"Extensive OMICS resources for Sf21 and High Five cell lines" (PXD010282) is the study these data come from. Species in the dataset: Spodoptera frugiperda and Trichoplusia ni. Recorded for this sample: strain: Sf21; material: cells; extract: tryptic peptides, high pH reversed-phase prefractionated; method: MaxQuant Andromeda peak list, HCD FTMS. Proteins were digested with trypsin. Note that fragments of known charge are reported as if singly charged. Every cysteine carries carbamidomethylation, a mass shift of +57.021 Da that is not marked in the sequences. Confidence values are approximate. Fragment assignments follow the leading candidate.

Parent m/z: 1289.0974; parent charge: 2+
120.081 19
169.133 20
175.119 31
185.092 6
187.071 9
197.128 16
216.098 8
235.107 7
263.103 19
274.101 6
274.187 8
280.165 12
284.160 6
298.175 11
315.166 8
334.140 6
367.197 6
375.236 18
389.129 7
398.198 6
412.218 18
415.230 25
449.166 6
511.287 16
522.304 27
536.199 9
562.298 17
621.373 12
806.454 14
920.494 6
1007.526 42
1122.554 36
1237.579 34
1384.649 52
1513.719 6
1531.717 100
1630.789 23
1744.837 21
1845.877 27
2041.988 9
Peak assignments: 1531.717: y13, 1384.649: y12, 1007.526: y9, 1122.554: y10, 1237.579: y11, 175.119: y1, 1845.877: y16, 522.304: y4, 1630.789: y14, 1744.837: y15, 169.133: int(PV-CO), 263.103: b2, 120.081: imm(F), 412.218: int(PVTN), 375.236: y3, 511.287: int(PVTNV), 197.128: int(PV), 806.454: y7, 621.373: y5, 280.165: int(PVT-H2O), 298.175: int(PVT), 187.071: int(DA), 2041.988: y18, 536.199: b5, 315.166: int(VTN), 216.098: int(TN), 274.187: y2, 235.107: a2, 389.129: int(DADS), 284.160: int(SPV), 334.140: b3, 449.166: b4, 920.494: y8, 185.092: int(SP), 274.101: int(ADS), 1513.719: y13-H2O
Shortlist:
- FDADSPVTNVFFDDSNGQVFTVR, probability 99%
Theoretical neutral mass: 2576.1819 Da
Intensity explained: 93%
Bonds covered: 19 of 22
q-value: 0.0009